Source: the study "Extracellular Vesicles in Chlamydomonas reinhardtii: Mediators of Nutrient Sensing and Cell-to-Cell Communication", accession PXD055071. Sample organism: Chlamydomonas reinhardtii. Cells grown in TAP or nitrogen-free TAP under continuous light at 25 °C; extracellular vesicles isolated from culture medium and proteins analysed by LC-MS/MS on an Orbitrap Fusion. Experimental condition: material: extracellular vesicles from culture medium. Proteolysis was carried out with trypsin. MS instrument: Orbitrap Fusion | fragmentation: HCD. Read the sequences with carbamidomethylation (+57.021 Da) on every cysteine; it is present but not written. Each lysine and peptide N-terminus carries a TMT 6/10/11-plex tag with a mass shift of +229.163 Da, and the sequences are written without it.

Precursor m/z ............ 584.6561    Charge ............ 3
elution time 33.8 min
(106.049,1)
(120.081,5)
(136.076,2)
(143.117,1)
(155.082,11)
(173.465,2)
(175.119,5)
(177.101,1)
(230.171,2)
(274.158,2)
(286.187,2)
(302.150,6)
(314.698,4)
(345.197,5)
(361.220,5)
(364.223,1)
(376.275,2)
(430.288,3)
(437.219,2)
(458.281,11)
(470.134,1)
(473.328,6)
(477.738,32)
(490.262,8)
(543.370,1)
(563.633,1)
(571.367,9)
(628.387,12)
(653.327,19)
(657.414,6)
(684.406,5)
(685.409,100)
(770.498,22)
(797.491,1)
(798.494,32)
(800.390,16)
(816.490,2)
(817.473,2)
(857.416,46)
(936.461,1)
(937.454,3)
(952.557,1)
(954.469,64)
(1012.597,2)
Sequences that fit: {"DLLGGIPGFYESVR": "99%"}
PTMs: only the fixed ones
Theoretical neutral mass: 1750.9457 Da
Error: +0.5 ppm
Protein match: Eukaryotic translation initiation factor 3 subunit K (CHLRE_12g515650v5, A8JHW7)
Location: 117-130
Protein's organism: Chlamydomonas reinhardtii
Observed mass: 1750.946 Da
Order not shown by the fragments: S12-V13
What each peak is:
* 175.119 = y1 +R
* 361.220 = y3 +SV
* 490.262 = y4 +E
* 653.327 = y5 +Y
* 800.390 = y6 +F
* 857.416 = y7 +G
* 954.469 = y8 +P
* 477.738 = y8²⁺
* 345.197 = b1 +D
* 458.281 = b2 +L
* 571.367 = b3 +L
* 628.387 = b4 +G
* 685.409 = b5 +G
* 798.494 = b6 +I
* 936.461 = y8-H2O
* 430.288 = a2
* 543.370 = a3
* 657.414 = a5
* 770.498 = a6
* 155.082 = internal-PG
* 302.150 = internal-PGF
* 120.081 = imm(F)
* 136.076 = imm(Y)
* 230.171 = cleaved tag